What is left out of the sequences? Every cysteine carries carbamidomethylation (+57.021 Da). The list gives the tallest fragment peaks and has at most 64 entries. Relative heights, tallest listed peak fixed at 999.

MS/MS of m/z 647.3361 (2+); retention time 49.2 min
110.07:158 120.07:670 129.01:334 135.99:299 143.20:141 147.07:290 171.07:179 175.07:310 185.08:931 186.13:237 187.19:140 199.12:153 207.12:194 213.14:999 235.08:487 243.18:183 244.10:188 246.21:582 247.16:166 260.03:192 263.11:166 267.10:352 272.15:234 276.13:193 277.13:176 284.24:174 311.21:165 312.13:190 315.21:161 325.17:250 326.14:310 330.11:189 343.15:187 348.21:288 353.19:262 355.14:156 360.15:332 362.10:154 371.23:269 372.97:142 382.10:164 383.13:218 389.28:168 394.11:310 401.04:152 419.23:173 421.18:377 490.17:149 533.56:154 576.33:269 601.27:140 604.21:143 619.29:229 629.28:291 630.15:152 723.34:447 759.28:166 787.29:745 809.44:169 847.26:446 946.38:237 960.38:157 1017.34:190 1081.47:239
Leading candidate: IVFFPATM(+15.99)HSK [secure]
From protein: Putative virion structural protein 14 (SPN3US_0147, G5DEP0); Position in protein: 147-157; Species: Salmonella phage; Neutral mass: 1292.658 Da
Peak identities: 147.07 y1 | 371.23 y3 | 619.29 y5 | 787.29 y7 | 394.11 y7^2 | 1081.47 y9 | 213.14 b2 | 360.15 b3 | 604.21 b5 | 129.01 y1-H2O | 353.19 y3-H2O | 601.27 y5-H2O | 185.08 a2 | 576.33 a5 | 110.07 immonium H | 120.07 immonium F

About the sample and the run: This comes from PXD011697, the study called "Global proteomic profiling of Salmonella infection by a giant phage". The sample comes from Salmonella phage SPN3US. The sample: material: cells; medium: M9CA medium with glucose. Protease for the digest: trypsin. The mass spectrometer was Orbitrap Fusion Lumos. Fragment m/z values are accurate only to about 0.5.